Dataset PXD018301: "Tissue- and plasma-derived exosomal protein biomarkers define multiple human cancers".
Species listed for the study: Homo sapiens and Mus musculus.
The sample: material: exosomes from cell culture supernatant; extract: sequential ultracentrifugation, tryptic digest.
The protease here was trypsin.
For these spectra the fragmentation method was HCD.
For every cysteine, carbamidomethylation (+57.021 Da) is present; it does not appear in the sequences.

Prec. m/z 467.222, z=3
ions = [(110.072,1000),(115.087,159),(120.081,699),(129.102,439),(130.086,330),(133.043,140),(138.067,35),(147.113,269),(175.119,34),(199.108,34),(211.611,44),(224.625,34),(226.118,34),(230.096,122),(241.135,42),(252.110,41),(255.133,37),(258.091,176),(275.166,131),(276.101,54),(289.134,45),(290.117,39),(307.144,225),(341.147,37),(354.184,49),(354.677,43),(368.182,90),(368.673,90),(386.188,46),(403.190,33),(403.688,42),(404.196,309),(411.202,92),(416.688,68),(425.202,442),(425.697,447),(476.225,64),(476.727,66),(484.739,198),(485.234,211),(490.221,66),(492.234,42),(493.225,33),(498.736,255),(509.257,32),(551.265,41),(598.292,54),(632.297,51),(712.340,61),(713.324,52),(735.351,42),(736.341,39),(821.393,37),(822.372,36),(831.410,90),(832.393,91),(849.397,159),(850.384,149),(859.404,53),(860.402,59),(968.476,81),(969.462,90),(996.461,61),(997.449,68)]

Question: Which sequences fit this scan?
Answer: HNRTPENFPCK (very strong, 99%)

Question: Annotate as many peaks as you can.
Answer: 110.07 -> imm(H), 120.08 -> imm(F), 425.20 -> b7++, 129.10 -> y1-H2O, 130.09 -> y1-NH3, 404.20 -> y3, 147.11 -> y1, 498.74 -> b8++, 307.14 -> y2, 258.09 -> internal PC, 849.40 -> b7, 133.04 -> imm(C(cam)), 230.10 -> internal PC-CO, 368.18 -> b6++, 968.48 -> a8, 416.69 -> b7-NH3++, 490.22 -> b8-NH3++, 996.46 -> b8, 386.19 -> y3-H2O, 289.13 -> y2-H2O, 735.35 -> b6, 492.23 -> b4-NH3, 252.11 -> b2, 551.27 -> y4, 290.12 -> y2-NH3, 341.15 -> internal PEN, 255.13 -> b4++, 199.11 -> internal TP, 509.26 -> b4